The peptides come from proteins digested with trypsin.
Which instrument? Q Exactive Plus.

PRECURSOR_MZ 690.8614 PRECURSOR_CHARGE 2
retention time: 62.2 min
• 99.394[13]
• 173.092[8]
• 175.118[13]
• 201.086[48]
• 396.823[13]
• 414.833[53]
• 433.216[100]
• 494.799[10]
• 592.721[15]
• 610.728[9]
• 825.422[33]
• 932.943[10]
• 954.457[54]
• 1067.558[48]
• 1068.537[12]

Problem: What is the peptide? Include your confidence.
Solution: EAILESYLTWR
Certainty: confident
Also possible: n/a

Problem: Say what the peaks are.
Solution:
a2 173.092
y1 175.118
b2 201.086
y6 825.422
y7 954.457
y8 1067.558

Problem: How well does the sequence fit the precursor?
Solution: m/z (calc) = 690.8615; error = -0.2 ppm.

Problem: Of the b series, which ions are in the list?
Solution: b2.

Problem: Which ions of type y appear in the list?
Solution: y1, y6, y7 and y8.